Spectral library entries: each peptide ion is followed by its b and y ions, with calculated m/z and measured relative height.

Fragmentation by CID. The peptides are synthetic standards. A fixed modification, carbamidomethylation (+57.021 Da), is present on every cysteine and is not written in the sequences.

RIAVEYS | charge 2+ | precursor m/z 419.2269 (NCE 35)
269.113 63 y2
270.192 6 b2
341.230 7 b3
366.706 57 b6²⁺
398.156 19 y3
440.298 25 b4
497.224 3 y4
568.261 1 y5
569.341 83 b5
732.404 100 b6

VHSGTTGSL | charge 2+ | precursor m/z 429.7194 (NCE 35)
132.102 22 y1
219.134 18 y2
237.135 11 b2
276.155 12 y3
320.656 1 b7²⁺
324.167 2 b3
364.172 43 b8²⁺
377.203 17 y4
381.188 4 b4
478.251 1 y5
482.236 16 b5
535.272 1 y6
583.283 23 b6
622.304 15 y7
640.305 26 b7
727.337 100 b8

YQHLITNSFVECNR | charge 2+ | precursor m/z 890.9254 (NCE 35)
292.129 1 b2
429.188 18 b3
449.193 8 y3
542.272 21 b4
578.235 20 y4
620.293 2 y10²⁺
655.356 32 b5
677.304 10 y5
745.364 100 y12²⁺
746.848 18 b12²⁺
756.404 8 b6
809.394 2 y13²⁺
824.372 9 y6
870.447 6 b7
911.404 13 y7
957.479 4 b8
1025.447 18 y8
1104.547 5 b9
1126.495 70 y9
1203.616 13 b10
1239.579 54 y10
1332.658 5 b11
1352.663 20 y11
1489.722 7 y12
1492.689 2 b12
1606.732 1 b13

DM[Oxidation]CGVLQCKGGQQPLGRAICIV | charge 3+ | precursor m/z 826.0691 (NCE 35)
263.070 3 b2
391.201 11 y3
423.100 4 b3
480.122 4 b4
499.794 11 y9²⁺
504.285 1 y4
554.733 5 b9²⁺
563.824 2 y10²⁺
579.190 19 b5
583.244 1 b10²⁺
611.754 2 b11²⁺
627.853 5 y11²⁺
656.364 1 y12²⁺
675.784 9 b12²⁺
684.874 6 y13²⁺
692.274 16 b6
731.423 18 y6
739.813 59 b13²⁺
748.922 6 y14²⁺
788.445 27 y7
844.881 5 b15²⁺
892.967 30 y16²⁺
901.529 5 y8
949.509 68 y17²⁺
951.443 12 b17²⁺
980.363 5 b8
986.961 13 b18²⁺
998.582 57 y9
1027.553 24 y19²⁺
1043.503 100 b19²⁺
1107.569 42 y20²⁺
1108.458 22 b9
1123.518 80 b20²⁺
1126.640 7 y10
1165.480 2 b10
1180.061 17 b21²⁺
1181.087 11 y21²⁺
1222.501 2 b11
1350.560 3 b12
1368.742 1 y13
1478.619 4 b13

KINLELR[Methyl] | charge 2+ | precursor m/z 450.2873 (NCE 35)
189.135 4 y1
242.186 6 b2
302.219 57 y2
356.229 2 b3
431.261 13 y3
469.313 2 b4
544.345 13 y4
598.356 24 b5
658.388 100 y5
711.440 3 b6
771.472 77 y6

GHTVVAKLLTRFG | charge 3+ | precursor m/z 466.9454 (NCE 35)
195.088 31 b2
283.158 1 b6²⁺
296.135 10 b3
297.174 2 y5²⁺
347.206 2 b7²⁺
353.716 31 y6²⁺
379.209 2 y3
395.204 45 b4
403.748 15 b8²⁺
417.763 17 y7²⁺
453.282 12 y8²⁺
460.290 2 b9²⁺
480.257 27 y4
494.272 10 b5
502.816 7 y9²⁺
552.350 51 y10²⁺
565.309 21 b6
588.864 2 b11²⁺
593.341 81 y5
602.874 100 y11²⁺
662.398 4 b12²⁺
671.404 4 y12²⁺
693.404 11 b7
706.425 60 y6
834.520 6 y7
905.557 2 y8